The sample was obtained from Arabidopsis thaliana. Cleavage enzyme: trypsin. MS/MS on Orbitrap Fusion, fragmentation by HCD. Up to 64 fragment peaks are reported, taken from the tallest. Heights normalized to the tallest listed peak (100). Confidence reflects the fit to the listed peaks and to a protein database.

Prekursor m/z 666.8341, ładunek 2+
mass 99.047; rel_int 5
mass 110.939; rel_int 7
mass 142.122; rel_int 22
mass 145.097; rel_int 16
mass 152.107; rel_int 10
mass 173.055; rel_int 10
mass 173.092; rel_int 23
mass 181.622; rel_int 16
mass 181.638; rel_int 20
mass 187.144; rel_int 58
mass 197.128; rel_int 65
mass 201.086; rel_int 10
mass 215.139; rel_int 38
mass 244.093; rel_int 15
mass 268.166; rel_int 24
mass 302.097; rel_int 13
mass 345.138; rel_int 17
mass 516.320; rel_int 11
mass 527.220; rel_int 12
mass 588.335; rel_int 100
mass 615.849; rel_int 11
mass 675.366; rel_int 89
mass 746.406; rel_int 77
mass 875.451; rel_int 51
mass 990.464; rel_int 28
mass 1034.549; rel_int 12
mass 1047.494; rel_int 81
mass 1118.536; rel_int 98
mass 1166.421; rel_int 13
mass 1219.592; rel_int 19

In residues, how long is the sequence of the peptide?
It contains 14 residues.

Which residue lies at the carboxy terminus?
Lysine [K].

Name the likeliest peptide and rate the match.
LTAGDEASPSGTVK
Estimated probability: 99%
Alternative assignments: none

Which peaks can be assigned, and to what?
588.34 (y6), 675.37 (y7 +S), 746.41 (y8 +A), 875.45 (y9 +E), 990.46 (y10 +D), 1047.49 (y11 +G), 1118.54 (y12 +A), 1219.59 (y13 +T), 215.14 (b2 +LT), 197.13 (b2-H2O), 268.17 (b3-H2O), 187.14 (a2), 145.10 (internal TA-CO), 173.06 (internal GD), 173.09 (internal TA), 201.09 (internal EA), 244.09 (internal AGD), 302.10 (internal GDE), 345.14 (internal TAGD)

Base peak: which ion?
m/z 588.335 represents y6, namely the last 6 residues (PSGTVK), charge 1+.